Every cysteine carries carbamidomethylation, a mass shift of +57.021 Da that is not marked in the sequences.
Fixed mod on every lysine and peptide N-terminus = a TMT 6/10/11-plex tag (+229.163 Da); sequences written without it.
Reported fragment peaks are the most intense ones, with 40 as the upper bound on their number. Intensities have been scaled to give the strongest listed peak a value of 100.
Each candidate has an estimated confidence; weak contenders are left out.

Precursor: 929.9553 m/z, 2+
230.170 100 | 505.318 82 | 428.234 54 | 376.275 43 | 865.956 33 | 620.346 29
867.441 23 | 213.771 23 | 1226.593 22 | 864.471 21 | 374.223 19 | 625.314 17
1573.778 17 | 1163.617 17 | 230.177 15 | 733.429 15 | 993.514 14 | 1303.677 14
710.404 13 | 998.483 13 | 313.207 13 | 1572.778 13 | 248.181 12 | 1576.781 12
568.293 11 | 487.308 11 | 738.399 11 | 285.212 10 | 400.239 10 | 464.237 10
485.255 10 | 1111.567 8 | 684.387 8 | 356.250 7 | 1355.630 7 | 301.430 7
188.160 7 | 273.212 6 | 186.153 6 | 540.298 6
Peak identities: 376.275 y1; 505.318 y2; 620.346 y3; 733.429 y4; 864.471 y5; 993.514 y6; 1163.617 y8; 487.308 y2-18; 1303.677 y10-64; 428.234 b2-64; 485.255 b3-64; 464.237 a2; 230.170 cleaved tag
Rank 1: M[Oxidation]DGM[Oxidation]GIEMIDEK (prob. 99%)
Modified residues: oxidation on M1 and oxidation on M4 | Theoretical neutral mass: 1857.8928 Da | Precursor mass error: +1.7 ppm | Explained intensity: 54% | Backbone bonds with an ion: 7 of 11 | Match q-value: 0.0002 | Protein match: Laminin subunit alpha-2 (Lama2, Q60675) | Position in protein: 2981-2992 | Protein's organism: Mus musculus | Observed mass: 1857.896 Da | Order not shown by the fragments: M1-M4, G5-I6

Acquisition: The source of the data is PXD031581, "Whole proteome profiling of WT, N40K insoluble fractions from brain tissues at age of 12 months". Species sampled: Mus musculus. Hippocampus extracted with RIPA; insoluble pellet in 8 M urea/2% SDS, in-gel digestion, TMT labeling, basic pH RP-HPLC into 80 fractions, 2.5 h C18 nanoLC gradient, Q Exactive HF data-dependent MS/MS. Sample details: run type: fraction series; material: hippocampus; time: 12 months of age; extract: RIPA-insoluble fraction (8 M urea, 2% SDS); tmt mix: wild type and N40K transgenic; fraction: 28. The digestion used trypsin. Note that the data were acquired on Q Exactive HF with HCD fragmentation.